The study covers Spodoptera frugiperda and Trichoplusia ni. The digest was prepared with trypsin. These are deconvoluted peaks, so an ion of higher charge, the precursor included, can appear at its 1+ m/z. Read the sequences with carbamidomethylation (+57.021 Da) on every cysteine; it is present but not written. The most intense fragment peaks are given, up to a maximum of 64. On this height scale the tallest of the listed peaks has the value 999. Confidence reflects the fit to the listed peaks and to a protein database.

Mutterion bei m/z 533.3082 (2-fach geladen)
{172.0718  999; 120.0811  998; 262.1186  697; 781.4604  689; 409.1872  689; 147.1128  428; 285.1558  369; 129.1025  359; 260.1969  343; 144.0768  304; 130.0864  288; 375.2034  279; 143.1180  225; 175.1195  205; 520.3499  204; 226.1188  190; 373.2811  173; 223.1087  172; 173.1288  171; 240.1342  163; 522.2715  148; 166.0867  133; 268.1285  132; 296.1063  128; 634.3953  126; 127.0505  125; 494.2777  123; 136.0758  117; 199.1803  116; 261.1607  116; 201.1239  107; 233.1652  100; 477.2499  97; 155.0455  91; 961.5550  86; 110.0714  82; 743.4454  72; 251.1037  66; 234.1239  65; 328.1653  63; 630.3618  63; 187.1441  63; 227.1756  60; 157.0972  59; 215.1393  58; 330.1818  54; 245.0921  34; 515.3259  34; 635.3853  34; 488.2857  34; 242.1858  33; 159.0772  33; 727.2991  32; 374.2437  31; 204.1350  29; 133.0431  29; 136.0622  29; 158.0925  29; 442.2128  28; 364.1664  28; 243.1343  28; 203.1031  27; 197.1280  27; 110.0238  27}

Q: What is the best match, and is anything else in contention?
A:
- NGIFNFLLK, probability 99%

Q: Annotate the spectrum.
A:
m/z 147.1128: y1
m/z 260.1969: y2
m/z 373.2811: y3
m/z 520.3499: y4
m/z 634.3953: y5
m/z 781.4604: y6
m/z 172.0718: b2
m/z 285.1558: b3
m/z 129.1025: y1-H2O
m/z 130.0864: y1-NH3
m/z 242.1858: y2-H2O
m/z 155.0455: b2-NH3
m/z 268.1285: b3-NH3
m/z 144.0768: a2
m/z 199.1803: int. LL-CO
m/z 227.1756: int. LL
m/z 233.1652: int. IF-CO
m/z 234.1239: int. FN-CO
m/z 261.1607: int. IF
m/z 262.1186: int. FN
m/z 374.2437: int. FLL
m/z 375.2034: int. IFN
m/z 409.1872: int. FNF
m/z 488.2857: int. NFLL
m/z 522.2715: int. IFNF
m/z 120.0811: immonium F

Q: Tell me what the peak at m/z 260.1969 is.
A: For m/z 260.1969, the assignment is y2: the last 2 residues (LK), charge 1+.

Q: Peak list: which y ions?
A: y1, y2, y3, y4, y5 and y6.